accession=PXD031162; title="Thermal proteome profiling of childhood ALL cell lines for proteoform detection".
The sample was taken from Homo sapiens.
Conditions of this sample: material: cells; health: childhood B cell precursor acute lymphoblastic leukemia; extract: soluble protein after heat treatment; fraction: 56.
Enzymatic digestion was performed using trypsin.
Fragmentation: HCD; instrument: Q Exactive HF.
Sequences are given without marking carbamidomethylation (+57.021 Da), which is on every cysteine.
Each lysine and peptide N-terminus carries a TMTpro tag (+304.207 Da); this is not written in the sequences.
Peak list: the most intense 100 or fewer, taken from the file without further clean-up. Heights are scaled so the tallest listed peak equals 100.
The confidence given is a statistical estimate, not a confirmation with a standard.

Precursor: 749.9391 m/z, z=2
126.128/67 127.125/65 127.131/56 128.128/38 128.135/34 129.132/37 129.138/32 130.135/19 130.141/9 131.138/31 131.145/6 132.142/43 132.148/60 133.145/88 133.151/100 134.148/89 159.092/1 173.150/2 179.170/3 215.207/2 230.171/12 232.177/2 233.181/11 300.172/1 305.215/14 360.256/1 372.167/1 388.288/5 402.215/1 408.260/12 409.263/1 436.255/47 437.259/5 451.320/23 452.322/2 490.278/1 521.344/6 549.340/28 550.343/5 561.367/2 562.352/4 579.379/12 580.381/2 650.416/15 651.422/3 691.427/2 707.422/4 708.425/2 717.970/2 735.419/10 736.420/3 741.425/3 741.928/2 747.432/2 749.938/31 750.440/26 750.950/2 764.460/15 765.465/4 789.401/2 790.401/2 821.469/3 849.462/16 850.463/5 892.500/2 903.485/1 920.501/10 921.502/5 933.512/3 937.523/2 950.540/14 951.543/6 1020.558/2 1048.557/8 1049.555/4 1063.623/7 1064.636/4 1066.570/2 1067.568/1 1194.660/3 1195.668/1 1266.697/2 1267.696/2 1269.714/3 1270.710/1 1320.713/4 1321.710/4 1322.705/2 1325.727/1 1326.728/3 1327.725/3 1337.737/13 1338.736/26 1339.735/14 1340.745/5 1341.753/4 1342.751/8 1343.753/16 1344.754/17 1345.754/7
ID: MIWNAQK (almost certain)
Modified residues: only the fixed ones
Formula: C56[13C]14H113N13[15N]4O16S
Theoretical neutral mass: 1497.8623 Da
Intensity explained: 85%
Bonds covered: 6 of 6
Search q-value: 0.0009
Taxon: Homo sapiens
Observed mass: 1497.864 Da
Peak labels: reporter = 126.13, reporter = 127.13, reporter = 127.13, reporter = 128.13, reporter = 128.14, reporter = 129.13, reporter = 129.14, reporter = 130.14, reporter = 130.14, reporter = 131.14, reporter = 131.15, reporter = 132.14, reporter = 132.15, reporter = 133.15, reporter = 133.15, reporter = 134.15, imm W = 159.09, internal IW = 300.17, cleaved tag = 305.22, internal WNA = 372.17, a1 = 408.26, a1 isotope = 409.26, b1 = 436.26, b1 isotope = 437.26, y1 = 451.32, y1 isotope = 452.32, a2 = 521.34, b2 = 549.34, b2 isotope = 550.34, y2-H2O = 561.37, y2-NH3 = 562.35, y2 = 579.38, y2 isotope = 580.38, y3 = 650.42, y3 isotope = 651.42, a3 = 707.42, a3 isotope = 708.43, b3 = 735.42, b3 isotope = 736.42, precursor-NH3++ = 741.43, precursor-NH3++ isotope = 741.93, y4-NH3 = 747.43, precursor++ = 749.94, precursor++ isotope = 750.44, y4 = 764.46, y4 isotope = 765.47, a4 = 821.47, b4 = 849.46, b4 isotope = 850.46, a5 = 892.50, b5 = 920.50, b5 isotope = 921.50, y5-NH3 = 933.51, y5 = 950.54, y5 isotope = 951.54, a6 = 1020.56, b6 = 1048.56, b6 isotope = 1049.56, y6 = 1063.62, y6 isotope = 1064.64